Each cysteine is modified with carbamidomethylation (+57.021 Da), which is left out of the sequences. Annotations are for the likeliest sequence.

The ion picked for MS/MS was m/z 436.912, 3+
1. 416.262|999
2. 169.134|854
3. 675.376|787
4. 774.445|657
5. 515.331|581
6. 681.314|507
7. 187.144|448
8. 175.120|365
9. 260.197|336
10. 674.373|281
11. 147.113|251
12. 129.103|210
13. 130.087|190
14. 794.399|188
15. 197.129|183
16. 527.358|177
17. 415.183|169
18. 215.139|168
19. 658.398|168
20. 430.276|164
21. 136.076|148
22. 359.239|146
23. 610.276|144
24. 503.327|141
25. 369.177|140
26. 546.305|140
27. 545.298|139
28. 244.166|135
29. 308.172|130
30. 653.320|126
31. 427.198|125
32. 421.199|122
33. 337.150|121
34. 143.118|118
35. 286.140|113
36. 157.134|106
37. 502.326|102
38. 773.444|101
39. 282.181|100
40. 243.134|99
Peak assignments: y1 +R at 175.120, y3 +AL at 359.239, y4 +G at 416.262, y5 +V at 515.331, b3 +GHL at 308.172, b7 at 610.276, b8 +A at 681.314, b9 +L at 794.399, b4-H2O at 421.199, a8 at 653.320
Putative IDs:
1. GHLMGGGALVGALR, 99%
Mods: none
Formula: C56H97N19O15S
Calculated monoisotopic mass: 1307.7132 Da
Intensity explained: 33%
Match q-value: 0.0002
Order taken from the database: G1-L3, M4-G7, A12-L13

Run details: The biological source of the sample is Moorella thermoacetica ATCC 39073. Conditions of this sample: strain: ATCC 39073. Protease: trypsin. The fragmentation method was HCD, and the measurements were made on Orbitrap Fusion Lumos.